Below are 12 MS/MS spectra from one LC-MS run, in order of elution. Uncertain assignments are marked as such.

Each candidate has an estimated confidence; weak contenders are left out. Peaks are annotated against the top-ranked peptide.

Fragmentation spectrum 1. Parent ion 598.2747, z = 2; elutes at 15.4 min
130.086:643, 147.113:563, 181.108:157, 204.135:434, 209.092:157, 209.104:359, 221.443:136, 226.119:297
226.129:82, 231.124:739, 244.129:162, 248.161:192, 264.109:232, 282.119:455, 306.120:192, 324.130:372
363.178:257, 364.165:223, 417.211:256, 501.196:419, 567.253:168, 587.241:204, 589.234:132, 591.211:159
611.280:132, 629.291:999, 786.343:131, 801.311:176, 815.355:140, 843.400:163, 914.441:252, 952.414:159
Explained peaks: y1-NH3 = 130.086 | y1 = 147.113 | internal HA-CO = 181.108 | internal HA = 209.104 | b2-H2O = 226.119 | b2 = 244.129 | y2 = 248.161 | internal HAD = 324.130 | b3-H2O = 363.178 | b3-NH3 = 364.165 | b5 = 567.253 | y5-H2O = 611.280 | y5 = 629.291 | b7 = 801.311 | y7 = 815.355 | y8 = 952.414
Possible peptides:
1. DKHADPDFTK plus a sodium ion in place of a proton (+21.982 Da), site not determined 90%

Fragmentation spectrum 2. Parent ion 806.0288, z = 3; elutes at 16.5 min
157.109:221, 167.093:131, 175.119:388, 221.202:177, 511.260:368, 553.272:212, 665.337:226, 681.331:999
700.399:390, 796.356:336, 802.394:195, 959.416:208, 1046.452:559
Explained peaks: y1-H2O = 157.109 | y1 = 175.119 | b5 = 511.260 | y4 = 553.272 | b7 = 665.337 | y5 = 681.331 | y6 = 796.356 | b8 = 802.394 | y7 = 959.416 | y8 = 1046.452
Possible peptides:
1. RPGAEPGHEGSTGHSYN(+0.98)QYSQR 85%
2. RPGAEPGHEGSTGHSYNQ(+0.98)YSQR 5%
Positional isomers that this scan does not fully resolve.

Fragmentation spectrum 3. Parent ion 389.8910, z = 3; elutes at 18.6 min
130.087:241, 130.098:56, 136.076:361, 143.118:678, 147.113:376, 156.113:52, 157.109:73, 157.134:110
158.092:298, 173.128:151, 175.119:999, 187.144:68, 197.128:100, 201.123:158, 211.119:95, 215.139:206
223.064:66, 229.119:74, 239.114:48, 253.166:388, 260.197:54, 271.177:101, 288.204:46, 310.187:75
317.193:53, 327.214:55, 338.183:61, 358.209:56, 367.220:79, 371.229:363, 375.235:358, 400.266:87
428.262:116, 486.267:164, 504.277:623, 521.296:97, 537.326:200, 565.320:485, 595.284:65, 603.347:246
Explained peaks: a1 = 143.118 | y1-H2O = 157.109 | y1-NH3 = 158.092 | internal SL-CO = 173.128 | y1 = 175.119 | internal SL = 201.123 | internal TH-CO = 211.119 | internal VE = 229.119 | internal TH = 239.114 | y2-NH3 = 271.177 | y2 = 288.204 | b2-NH3 = 310.187 | b2 = 327.214 | internal THV = 338.183 | y3-NH3 = 358.209 | y3 = 375.235 | a3 = 400.266 | b3 = 428.262 | y4-H2O = 486.267 | y4 = 504.277 | a4 = 537.326 | b4 = 565.320 | y5 = 603.347
Possible peptides:
1. (+57.02)-LRTHVESLR 70%
2. none of these 30%

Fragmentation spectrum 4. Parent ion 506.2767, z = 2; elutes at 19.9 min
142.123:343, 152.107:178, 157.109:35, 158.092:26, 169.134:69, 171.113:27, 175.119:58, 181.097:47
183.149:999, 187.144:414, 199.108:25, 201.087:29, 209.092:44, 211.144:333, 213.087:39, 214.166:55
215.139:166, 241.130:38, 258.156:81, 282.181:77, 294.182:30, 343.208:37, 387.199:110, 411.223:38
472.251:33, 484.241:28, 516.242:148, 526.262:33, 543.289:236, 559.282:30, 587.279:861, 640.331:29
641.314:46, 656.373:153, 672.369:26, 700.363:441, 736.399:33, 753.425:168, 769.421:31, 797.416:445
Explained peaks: -
Possible peptides: unidentified

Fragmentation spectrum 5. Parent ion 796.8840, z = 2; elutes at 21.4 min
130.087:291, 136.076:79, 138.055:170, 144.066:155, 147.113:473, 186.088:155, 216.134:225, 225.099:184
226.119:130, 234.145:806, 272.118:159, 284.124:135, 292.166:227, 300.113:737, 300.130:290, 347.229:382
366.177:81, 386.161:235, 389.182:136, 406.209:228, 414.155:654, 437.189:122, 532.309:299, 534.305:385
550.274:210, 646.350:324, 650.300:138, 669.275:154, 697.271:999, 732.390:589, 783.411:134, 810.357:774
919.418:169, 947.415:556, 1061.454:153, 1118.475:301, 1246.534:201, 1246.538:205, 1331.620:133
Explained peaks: y1-NH3 = 130.087 | y1 = 147.113 | internal GQ = 186.088 | y2-H2O = 216.134 | y2 = 234.145 | a2 = 272.118 | internal PGE = 284.124 | b2 = 300.113 | internal NGQ = 300.130 | y3 = 347.229 | a3 = 386.161 | b3 = 414.155 | internal HNGQ = 437.189 | y5 = 532.309 | y6 = 646.350 | a6 = 669.275 | b6 = 697.271 | y7 = 783.411 | b7 = 810.357 | a8 = 919.418 | b8 = 947.415 | b9 = 1061.454 | b10 = 1118.475 | b11 = 1246.538
Possible peptides:
1. C(+39.99)RNPGELHNGQISK 75%
2. none of these 25%

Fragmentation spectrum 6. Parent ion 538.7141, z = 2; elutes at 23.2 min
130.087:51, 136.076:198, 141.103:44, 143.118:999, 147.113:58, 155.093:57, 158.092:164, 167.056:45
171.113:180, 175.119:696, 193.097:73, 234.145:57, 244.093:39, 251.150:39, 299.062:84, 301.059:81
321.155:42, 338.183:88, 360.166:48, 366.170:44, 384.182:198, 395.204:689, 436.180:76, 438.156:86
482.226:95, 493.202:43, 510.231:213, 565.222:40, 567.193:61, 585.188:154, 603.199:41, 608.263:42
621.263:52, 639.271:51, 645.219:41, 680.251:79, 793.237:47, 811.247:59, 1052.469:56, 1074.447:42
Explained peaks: imm Y = 136.076 | a2 = 143.118 | y1-NH3 = 158.092 | b2 = 171.113 | y1 = 175.119 | y2-NH3 = 321.155 | y2 = 338.183 | y3 = 395.204 | b4 = 438.156 | y4-NH3 = 493.202 | y4 = 510.231 | b5 = 567.193 | y5-H2O = 621.263 | y5 = 639.271
Possible peptides:
1. GLQDEDGYR + an aluminium ion in place of three protons (+23.958 Da) (site open) 90%

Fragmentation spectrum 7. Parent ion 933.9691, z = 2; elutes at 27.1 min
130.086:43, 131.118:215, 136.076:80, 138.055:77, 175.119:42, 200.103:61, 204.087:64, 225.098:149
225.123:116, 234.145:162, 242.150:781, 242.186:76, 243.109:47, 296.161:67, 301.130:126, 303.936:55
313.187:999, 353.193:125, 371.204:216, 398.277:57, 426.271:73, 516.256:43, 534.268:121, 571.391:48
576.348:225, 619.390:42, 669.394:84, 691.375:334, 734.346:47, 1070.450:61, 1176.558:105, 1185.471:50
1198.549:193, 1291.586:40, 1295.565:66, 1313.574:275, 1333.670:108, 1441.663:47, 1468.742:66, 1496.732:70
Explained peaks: y1-NH3 = 130.086 | imm Y = 136.076 | internal QA = 200.103 | internal HS = 225.098 | b2-NH3 = 225.123 | y2 = 234.145 | b2 = 242.150 | internal LK = 242.186 | internal GGGA = 243.109 | b3-NH3 = 296.161 | internal YH = 301.130 | b3 = 313.187 | y3-H2O = 353.193 | y3 = 371.204 | a4 = 398.277 | b4 = 426.271 | y4-H2O = 516.256 | y4 = 534.268 | b6 = 691.375 | y6 = 734.346 | y12 = 1176.558 | y13-H2O = 1295.565 | y13 = 1313.574 | b14 = 1333.670 | y14 = 1441.663 | a15 = 1468.742 | b15 = 1496.732
Possible peptides:
1. LQALKDGGGASLAEYHSK and a sodium ion in place of a proton (+21.982 Da), position not fixed by the fragments 90%

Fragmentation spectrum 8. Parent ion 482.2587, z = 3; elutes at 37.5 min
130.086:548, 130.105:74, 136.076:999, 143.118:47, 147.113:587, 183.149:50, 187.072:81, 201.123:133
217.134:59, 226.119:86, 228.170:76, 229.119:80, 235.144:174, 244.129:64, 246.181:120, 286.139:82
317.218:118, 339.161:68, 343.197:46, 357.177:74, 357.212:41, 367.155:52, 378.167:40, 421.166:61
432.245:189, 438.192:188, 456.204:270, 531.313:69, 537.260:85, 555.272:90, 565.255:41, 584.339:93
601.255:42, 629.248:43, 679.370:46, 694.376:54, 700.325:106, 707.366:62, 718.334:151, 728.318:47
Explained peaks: y1-NH3 = 130.086 | imm Y = 136.076 | y1 = 147.113 | internal TV = 201.123 | b2 = 228.170 | internal DL = 229.119 | internal KD = 244.129 | y2 = 246.181 | y3 = 317.218 | b3 = 343.197 | internal KDL = 357.212 | y4-H2O = 438.192 | y4 = 456.204 | y5-H2O = 537.260 | y5 = 555.272 | y6-H2O = 700.325 | y6 = 718.334
Possible peptides:
1. VKDLATVYVDAVK + an aluminium ion in place of three protons (+23.958 Da) (site open) 90%

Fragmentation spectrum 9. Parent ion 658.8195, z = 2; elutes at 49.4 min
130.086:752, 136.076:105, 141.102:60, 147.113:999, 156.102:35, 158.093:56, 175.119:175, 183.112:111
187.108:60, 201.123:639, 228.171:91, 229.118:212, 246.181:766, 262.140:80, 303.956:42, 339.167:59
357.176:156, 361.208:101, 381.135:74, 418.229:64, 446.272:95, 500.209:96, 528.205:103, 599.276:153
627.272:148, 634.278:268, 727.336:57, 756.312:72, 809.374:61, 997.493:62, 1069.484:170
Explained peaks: y1-NH3 = 130.086 | y1 = 147.113 | internal VT-H2O = 183.112 | internal VT = 201.123 | y2-H2O = 228.171 | internal VE = 229.118 | y2 = 246.181 | y3 = 361.208 | b3 = 381.135 | a4 = 500.209 | b4 = 528.205 | a5 = 599.276 | b5 = 627.272 | b6 = 756.312
Possible peptides:
1. DLQFVEVTDVK, carrying an aluminium ion in place of three protons (+23.958 Da) at an undetermined site 90%

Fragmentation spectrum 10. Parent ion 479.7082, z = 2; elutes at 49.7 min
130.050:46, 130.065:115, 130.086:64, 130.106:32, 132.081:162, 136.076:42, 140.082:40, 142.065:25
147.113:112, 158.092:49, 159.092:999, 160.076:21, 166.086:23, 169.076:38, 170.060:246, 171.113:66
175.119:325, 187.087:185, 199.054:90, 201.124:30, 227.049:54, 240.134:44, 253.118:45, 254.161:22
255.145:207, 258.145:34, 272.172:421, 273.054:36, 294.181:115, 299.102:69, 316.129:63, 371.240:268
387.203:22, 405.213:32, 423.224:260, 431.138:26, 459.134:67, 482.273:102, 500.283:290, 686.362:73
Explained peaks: y1-NH3 = 158.092 | imm W = 159.092 | y1 = 175.119 | y2-H2O = 254.161 | y2-NH3 = 255.145 | y2 = 272.172 | b2 = 273.054 | internal EW = 316.129 | y3 = 371.240 | a3 = 431.138 | b3 = 459.134 | y4-H2O = 482.273 | y4 = 500.283 | y5 = 686.362
Possible peptides:
1. C(+39.99)EWEVPR 75%
2. none of these 25%

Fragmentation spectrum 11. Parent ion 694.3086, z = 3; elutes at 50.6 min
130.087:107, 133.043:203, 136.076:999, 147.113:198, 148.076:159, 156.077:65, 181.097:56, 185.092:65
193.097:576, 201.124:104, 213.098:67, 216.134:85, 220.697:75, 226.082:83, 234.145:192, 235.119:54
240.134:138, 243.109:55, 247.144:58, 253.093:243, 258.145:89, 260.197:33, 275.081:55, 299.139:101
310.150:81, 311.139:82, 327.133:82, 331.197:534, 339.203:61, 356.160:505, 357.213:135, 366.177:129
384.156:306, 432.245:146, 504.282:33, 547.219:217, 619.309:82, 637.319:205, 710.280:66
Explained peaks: y1-NH3 = 130.087 | imm C(cam) = 133.043 | imm Y = 136.076 | y1 = 147.113 | internal PS = 185.092 | a1 = 193.097 | y2-H2O = 216.134 | y2 = 234.145 | internal NQ = 243.109 | internal C(+57.02)N = 275.081 | internal YY-CO = 299.139 | internal YY = 327.133 | y3 = 331.197 | a2 = 356.160 | b2 = 384.156 | y4 = 432.245 | b3 = 547.219 | b4 = 710.280
Possible peptides:
1. (+57.02)-YYYYYC(+57.02)NQNFLTPSK 70%
2. none of these 30%

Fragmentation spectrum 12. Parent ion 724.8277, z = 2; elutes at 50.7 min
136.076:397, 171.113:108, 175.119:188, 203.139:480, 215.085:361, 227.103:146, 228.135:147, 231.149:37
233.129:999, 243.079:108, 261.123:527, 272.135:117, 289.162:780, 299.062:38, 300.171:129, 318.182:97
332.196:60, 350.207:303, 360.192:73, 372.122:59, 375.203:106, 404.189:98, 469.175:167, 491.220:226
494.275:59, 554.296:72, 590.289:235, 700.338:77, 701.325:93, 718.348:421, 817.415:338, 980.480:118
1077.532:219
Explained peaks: imm Y = 136.076 | y1 = 175.119 | a2 = 215.085 | internal EP = 227.103 | internal VQ = 228.135 | internal PY-CO = 233.129 | b2 = 243.079 | internal PY = 261.123 | y2-NH3 = 272.135 | y2 = 289.162 | internal PYV = 360.192 | b3 = 372.122 | y3 = 404.189 | b4 = 469.175 | y4 = 491.220 | y5 = 590.289 | y6-H2O = 700.338 | y6-NH3 = 701.325 | y6 = 718.348 | y7 = 817.415 | y8 = 980.480 | y9 = 1077.532
Possible peptides:
1. C(+39.99)VEPYVQVSDNR 75%
2. none of these 25%

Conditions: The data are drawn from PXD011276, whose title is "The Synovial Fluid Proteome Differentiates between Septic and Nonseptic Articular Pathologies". Biological source: Equus caballus. The sample: material: synovial fluid; health: osteochondrosis; extract: ProteoMiner low-abundance protein enrichment, on-bead tryptic digest. Proteolysis was carried out with trypsin. The instrument was Q Exactive.